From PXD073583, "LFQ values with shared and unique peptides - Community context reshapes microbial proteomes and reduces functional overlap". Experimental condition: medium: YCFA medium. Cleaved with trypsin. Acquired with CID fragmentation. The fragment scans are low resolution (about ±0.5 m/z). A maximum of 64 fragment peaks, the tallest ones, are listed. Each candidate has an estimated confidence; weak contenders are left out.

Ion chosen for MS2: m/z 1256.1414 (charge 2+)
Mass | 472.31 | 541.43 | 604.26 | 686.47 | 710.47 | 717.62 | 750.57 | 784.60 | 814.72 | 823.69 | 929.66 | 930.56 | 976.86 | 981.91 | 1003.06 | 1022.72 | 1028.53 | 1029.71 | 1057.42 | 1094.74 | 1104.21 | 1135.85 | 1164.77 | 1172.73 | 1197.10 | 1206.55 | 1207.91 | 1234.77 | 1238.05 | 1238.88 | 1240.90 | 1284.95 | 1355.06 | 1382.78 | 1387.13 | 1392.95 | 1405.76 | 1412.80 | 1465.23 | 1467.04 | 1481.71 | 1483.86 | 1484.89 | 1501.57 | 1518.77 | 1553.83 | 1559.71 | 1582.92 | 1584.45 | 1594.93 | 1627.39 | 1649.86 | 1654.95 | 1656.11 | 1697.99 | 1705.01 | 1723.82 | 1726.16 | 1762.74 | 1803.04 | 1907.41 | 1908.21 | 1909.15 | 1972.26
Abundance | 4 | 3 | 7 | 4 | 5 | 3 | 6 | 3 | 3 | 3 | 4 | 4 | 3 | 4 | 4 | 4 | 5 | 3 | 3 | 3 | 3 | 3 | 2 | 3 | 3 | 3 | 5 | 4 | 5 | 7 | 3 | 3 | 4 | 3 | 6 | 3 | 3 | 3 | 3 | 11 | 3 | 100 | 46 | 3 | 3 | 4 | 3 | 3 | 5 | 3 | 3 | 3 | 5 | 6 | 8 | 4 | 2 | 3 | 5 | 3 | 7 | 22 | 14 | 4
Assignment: (-17.03)-QLLANYQDVPENLIEAIVESNR (90%)
Calculated monoisotopic mass: 2510.2653 Da
Precursor mass error: +1.2 ppm
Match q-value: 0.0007
Neutral mass: 2510.268 Da
Stretches of unproven order: Q1-Y6, P10-L13, V18-R22
Identified fragments: 604.26 y5, 686.47 b6, 717.62 y6, 929.66 b8, 1028.53 b9, 1029.71 b9 13C, 1240.90 y11-NH3, 1467.04 y13-NH3, 1481.71 b13, 1483.86 y13, 1484.89 y13 13C, 1582.92 y14, 1594.93 b14, 1697.99 y15, 1723.82 b15, 1908.21 b17, 1909.15 b17 13C